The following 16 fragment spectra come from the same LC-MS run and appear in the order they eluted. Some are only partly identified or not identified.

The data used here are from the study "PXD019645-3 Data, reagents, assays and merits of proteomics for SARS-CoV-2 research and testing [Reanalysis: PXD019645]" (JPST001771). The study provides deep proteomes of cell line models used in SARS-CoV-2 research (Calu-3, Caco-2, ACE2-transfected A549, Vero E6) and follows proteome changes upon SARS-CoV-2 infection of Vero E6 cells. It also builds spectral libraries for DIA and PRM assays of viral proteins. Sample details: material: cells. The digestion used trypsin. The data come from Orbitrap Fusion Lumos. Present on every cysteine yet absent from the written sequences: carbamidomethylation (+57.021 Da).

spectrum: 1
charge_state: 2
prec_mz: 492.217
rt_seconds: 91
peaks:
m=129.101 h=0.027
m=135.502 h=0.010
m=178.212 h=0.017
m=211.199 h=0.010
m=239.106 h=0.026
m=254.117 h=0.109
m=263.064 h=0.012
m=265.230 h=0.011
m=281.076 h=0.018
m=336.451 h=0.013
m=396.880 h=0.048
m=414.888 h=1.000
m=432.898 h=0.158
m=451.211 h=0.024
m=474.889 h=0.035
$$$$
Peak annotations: no ion series assigned
Plausible peptides: no reliable match
Measured neutral mass: 982.419 Da

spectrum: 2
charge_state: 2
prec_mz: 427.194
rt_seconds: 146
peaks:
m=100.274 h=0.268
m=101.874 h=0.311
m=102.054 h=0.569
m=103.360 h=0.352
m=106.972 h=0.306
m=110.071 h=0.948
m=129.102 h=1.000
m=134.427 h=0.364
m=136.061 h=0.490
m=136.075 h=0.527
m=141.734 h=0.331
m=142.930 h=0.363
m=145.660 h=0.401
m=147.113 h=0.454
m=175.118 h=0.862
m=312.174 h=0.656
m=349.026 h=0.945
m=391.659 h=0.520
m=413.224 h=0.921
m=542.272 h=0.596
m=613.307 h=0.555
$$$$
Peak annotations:
mz,ion
175.118,y1
312.174,y2
413.224,y3
542.272,y4
613.307,y5
102.054,Imm-E
110.071,Imm-H
Plausible peptides:
- [-17.0265]-QEAETHR	highly likely
Bond coverage: 5 of 6; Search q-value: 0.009; Measured neutral mass: 852.373 Da

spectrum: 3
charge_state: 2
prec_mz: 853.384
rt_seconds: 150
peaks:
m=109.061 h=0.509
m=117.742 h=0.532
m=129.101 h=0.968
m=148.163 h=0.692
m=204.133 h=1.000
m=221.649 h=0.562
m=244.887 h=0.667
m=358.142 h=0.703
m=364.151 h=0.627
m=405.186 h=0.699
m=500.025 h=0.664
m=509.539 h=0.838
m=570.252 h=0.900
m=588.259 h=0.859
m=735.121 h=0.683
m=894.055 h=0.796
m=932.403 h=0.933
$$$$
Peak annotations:
mz,ion
204.133,y2
932.403,y9
588.259,b6
129.101,y1-H2O
570.252,b6-H2O
Plausible peptides:
- TGGDKESVGANNENEGK	about even
Measured neutral mass: 1704.753 Da

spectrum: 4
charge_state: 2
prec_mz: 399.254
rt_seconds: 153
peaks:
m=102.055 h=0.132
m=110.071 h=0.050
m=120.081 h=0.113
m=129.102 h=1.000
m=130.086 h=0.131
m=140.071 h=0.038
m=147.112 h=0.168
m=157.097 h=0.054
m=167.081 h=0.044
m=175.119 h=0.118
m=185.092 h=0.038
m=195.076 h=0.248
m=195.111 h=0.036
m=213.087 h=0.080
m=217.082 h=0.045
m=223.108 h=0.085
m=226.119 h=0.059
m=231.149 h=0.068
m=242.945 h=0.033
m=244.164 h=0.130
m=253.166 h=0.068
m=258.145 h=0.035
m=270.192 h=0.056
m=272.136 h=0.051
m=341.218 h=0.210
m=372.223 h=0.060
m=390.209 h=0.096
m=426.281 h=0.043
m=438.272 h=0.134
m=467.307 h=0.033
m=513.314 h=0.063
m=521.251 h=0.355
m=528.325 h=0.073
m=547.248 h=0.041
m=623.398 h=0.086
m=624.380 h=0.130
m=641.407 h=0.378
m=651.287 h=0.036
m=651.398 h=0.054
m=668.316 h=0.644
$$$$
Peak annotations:
mz,ion
147.112,y1
372.223,y3
528.325,y4
641.407,y5
157.097,b2
426.281,b4
651.398,b6
130.086,y1-NH3
258.145,y2-NH3
624.380,y5-NH3
253.166,b5-H2O²⁺
129.102,a2
623.398,a6
226.119,PQ internal
270.192,LR internal
Plausible peptides:
- GVLRPQK	more likely than not
Measured neutral mass: 796.493 Da

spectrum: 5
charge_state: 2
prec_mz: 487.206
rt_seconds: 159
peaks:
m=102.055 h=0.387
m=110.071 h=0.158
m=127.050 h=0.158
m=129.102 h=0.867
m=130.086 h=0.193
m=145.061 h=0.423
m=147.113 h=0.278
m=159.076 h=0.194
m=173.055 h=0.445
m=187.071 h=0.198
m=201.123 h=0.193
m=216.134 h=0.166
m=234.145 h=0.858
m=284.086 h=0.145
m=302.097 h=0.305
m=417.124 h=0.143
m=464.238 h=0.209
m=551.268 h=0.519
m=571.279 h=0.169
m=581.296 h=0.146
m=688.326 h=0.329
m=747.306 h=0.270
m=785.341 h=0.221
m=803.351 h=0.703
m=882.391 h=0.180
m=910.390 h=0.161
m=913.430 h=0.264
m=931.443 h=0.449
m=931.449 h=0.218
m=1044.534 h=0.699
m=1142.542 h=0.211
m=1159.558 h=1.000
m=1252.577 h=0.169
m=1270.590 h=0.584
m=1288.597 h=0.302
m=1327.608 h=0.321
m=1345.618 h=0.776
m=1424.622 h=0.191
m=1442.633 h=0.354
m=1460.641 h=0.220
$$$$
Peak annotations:
mz,ion
747.306,y6
102.055,a1
Plausible peptides:
- EPPEGCER	about even
Measured neutral mass: 972.397 Da

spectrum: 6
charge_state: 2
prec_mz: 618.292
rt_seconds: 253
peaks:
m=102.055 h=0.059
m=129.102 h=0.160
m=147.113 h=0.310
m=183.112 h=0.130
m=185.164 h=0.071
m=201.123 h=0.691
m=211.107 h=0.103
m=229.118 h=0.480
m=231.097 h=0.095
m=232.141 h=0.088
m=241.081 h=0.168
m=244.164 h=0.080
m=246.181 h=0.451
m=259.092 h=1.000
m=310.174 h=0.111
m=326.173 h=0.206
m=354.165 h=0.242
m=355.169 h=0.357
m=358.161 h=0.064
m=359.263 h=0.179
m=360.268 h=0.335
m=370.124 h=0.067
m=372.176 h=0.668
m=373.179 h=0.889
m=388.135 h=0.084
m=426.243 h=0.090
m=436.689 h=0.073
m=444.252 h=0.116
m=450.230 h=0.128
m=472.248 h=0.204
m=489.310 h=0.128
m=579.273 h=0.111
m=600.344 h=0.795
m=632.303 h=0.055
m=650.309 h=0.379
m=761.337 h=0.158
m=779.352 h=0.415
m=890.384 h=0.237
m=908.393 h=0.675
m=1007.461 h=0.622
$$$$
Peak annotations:
mz,ion
147.113,y1
650.309,y7
779.352,y8
908.393,y9
1007.461,y10
229.118,b2
129.102,y1-H2O
632.303,y7-H2O
761.337,y8-H2O
890.384,y9-H2O
211.107,b2-H2O
310.174,b3-H2O
201.123,a2
358.161,EVE internal
102.055,Imm-E
Plausible peptides:
- VEVEESNAGSSK	highly likely
Bond coverage: 5 of 11; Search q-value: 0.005; Measured neutral mass: 1234.569 Da

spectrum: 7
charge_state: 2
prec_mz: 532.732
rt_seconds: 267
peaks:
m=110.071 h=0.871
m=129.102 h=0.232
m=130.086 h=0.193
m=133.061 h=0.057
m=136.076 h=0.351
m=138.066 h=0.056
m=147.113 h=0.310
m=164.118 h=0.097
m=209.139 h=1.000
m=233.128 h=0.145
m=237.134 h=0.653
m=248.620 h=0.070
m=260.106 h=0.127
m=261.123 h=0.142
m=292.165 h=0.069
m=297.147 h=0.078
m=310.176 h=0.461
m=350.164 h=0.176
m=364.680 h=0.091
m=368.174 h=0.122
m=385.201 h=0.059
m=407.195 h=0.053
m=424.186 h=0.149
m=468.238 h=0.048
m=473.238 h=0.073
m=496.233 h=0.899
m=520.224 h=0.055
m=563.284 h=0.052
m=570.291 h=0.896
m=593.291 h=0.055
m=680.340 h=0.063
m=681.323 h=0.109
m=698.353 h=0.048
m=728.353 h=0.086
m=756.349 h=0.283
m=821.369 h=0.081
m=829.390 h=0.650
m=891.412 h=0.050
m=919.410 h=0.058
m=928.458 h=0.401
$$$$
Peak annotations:
mz,ion
147.113,y1
407.195,y3
563.284,y5
821.369,y7
129.102,y1-H2O
130.086,y1-NH3
Plausible peptides:
- DQEEGVMEK	more likely than not
Measured neutral mass: 1063.449 Da

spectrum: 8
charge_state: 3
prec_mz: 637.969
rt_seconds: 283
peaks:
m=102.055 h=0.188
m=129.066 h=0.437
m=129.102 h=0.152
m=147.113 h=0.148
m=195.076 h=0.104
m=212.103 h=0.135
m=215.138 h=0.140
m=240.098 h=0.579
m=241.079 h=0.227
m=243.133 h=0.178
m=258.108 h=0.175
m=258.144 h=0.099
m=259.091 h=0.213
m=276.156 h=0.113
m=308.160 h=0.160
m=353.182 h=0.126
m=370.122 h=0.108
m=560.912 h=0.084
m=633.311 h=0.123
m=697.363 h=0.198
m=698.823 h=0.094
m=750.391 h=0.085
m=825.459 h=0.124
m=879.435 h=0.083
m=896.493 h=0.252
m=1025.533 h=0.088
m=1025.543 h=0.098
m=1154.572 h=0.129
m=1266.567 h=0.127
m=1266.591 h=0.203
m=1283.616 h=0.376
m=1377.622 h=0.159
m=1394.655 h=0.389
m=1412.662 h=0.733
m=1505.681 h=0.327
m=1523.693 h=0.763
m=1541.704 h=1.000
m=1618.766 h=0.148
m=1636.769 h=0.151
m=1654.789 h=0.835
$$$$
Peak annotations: no ion series assigned
Plausible peptides: unknown
Measured neutral mass: 1910.885 Da

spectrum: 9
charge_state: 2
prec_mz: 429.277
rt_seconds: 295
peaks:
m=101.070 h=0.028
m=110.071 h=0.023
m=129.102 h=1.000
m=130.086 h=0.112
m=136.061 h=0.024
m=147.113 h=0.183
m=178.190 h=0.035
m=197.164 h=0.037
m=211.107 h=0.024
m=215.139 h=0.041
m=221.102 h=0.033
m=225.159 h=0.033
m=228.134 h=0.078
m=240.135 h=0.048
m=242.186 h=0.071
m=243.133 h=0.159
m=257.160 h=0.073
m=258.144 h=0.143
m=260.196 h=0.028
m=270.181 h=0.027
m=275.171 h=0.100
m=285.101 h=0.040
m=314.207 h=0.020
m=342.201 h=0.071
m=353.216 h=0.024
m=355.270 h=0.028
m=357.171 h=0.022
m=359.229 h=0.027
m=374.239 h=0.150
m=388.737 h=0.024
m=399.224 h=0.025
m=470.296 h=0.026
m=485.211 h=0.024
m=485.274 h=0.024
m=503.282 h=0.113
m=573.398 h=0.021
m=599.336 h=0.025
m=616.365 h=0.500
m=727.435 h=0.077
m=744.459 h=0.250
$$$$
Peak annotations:
mz,ion
147.113,y1
275.171,y2
374.239,y3
503.282,y4
616.365,y5
744.459,y6
242.186,b2
355.270,b3
129.102,y1-H2O
130.086,y1-NH3
257.160,y2-H2O
258.144,y2-NH3
485.274,y4-H2O
599.336,y5-NH3
727.435,y6-NH3
225.159,b2-NH3
215.139,LE-CO internal
228.134,VQ internal
243.133,LE internal
342.201,LEV internal
470.296,KLEV internal
101.070,Imm-Q
Plausible peptides:
- LKLEVQK	highly likely
Bond coverage: 6 of 6; Measured neutral mass: 856.539 Da

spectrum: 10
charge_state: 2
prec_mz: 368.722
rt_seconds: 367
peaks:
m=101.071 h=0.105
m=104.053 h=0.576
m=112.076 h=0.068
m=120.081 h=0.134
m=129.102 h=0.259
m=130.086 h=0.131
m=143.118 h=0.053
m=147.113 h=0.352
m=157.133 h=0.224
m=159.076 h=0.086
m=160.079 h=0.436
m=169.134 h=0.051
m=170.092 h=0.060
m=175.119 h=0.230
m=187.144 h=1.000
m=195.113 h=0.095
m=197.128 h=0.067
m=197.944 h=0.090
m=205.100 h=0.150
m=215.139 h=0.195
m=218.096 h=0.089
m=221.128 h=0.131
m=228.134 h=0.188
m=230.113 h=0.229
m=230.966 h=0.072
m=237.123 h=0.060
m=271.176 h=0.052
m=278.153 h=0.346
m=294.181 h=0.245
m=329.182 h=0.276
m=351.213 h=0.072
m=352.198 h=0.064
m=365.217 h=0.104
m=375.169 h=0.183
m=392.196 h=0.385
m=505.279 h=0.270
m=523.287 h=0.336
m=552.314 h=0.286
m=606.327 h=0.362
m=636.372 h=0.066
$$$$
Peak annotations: no ion series assigned
Plausible peptides: unidentified
Measured neutral mass: 735.429 Da

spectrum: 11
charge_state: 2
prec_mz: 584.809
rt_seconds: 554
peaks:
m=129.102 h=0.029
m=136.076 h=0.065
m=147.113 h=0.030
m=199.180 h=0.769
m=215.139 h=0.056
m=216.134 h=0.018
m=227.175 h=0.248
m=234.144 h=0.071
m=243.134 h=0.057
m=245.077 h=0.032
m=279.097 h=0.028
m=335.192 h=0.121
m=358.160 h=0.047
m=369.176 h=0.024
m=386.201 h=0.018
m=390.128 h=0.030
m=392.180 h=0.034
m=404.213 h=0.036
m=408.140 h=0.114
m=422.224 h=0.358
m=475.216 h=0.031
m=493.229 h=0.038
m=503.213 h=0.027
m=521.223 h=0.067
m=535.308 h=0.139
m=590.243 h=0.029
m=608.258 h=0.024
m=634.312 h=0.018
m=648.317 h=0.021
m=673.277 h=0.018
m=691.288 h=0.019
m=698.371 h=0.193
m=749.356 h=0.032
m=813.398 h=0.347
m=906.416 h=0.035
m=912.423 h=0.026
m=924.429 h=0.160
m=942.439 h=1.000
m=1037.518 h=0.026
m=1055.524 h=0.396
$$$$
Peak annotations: no ion series assigned
Plausible peptides: unidentified
Measured neutral mass: 1167.603 Da

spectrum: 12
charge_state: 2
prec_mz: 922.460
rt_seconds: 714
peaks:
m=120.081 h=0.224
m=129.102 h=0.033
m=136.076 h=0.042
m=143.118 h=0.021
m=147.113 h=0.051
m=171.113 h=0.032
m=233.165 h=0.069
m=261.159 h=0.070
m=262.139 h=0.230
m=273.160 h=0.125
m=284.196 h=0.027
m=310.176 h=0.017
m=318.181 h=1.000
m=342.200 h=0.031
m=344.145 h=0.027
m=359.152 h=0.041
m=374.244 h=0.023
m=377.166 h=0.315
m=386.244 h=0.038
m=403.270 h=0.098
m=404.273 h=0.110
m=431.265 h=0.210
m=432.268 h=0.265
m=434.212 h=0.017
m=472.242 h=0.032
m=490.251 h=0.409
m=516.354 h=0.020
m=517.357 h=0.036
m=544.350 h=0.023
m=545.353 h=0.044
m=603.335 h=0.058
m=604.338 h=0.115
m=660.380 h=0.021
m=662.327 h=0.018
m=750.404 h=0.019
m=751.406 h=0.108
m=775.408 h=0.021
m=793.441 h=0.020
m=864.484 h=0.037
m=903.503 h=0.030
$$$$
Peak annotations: no ion series assigned
Plausible peptides: unassigned
Measured neutral mass: 1842.905 Da

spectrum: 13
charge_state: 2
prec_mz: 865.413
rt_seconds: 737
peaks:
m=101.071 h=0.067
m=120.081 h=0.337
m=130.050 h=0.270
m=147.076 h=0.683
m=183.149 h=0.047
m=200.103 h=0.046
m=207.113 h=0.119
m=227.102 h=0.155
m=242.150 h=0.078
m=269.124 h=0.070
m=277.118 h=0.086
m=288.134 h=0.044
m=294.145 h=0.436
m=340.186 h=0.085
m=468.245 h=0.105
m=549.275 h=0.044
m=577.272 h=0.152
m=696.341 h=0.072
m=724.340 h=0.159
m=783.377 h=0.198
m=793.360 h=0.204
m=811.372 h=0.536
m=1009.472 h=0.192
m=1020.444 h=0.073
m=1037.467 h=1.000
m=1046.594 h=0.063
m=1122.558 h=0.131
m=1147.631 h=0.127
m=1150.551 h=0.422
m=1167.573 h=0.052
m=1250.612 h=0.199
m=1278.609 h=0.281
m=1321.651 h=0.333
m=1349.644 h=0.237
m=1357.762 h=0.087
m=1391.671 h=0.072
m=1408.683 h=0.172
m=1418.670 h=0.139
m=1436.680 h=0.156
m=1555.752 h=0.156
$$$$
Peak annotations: no ion series assigned
Plausible peptides: unassigned
Measured neutral mass: 1728.811 Da

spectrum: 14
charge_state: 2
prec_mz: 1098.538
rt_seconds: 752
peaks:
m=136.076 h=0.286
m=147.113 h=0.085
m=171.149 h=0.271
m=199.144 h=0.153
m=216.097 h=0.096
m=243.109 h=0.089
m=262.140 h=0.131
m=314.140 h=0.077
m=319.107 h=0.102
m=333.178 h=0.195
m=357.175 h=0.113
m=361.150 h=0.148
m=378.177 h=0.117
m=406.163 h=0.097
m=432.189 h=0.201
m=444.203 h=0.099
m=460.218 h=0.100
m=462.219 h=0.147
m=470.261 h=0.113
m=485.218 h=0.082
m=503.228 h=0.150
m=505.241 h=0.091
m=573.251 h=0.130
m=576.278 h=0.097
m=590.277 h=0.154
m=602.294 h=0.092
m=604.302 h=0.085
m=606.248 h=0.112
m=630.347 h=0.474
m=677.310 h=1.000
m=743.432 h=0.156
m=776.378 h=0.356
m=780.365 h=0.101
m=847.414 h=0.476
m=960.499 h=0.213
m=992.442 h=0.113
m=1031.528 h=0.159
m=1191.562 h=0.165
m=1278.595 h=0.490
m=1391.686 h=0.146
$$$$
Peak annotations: no ion series assigned
Plausible peptides: no peptide assigned
Measured neutral mass: 2195.061 Da

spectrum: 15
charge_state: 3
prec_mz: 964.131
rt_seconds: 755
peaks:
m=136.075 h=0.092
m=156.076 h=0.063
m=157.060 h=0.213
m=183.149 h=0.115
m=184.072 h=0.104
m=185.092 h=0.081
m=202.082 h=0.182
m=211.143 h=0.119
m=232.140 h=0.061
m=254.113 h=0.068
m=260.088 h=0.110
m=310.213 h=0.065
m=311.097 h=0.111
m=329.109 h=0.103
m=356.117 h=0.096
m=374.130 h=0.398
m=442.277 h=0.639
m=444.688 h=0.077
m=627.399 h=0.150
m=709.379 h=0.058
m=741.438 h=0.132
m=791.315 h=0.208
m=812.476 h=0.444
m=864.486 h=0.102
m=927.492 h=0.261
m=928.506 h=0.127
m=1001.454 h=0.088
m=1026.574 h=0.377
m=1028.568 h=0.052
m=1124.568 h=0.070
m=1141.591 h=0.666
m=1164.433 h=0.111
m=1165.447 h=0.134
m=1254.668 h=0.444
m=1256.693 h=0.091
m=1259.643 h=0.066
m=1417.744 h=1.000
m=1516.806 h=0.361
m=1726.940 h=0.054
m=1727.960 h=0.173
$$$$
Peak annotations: no ion series assigned
Plausible peptides: unassigned
Measured neutral mass: 2889.371 Da

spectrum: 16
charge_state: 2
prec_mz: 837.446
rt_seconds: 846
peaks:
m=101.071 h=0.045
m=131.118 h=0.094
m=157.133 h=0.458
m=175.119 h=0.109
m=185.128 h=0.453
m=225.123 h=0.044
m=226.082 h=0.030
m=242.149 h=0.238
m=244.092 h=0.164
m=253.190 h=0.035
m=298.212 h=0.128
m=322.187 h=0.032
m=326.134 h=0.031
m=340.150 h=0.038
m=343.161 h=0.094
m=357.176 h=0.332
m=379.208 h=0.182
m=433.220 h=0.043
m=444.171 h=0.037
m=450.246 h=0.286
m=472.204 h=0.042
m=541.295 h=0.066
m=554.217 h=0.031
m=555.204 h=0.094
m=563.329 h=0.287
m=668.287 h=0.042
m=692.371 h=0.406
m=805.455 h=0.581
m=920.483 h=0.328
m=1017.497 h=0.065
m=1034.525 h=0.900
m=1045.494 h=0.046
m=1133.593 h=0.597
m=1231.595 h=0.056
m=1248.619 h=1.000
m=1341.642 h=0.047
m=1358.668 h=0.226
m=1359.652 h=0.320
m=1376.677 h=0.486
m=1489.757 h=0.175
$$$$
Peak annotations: no ion series assigned
Plausible peptides: no confident match
Measured neutral mass: 1672.877 Da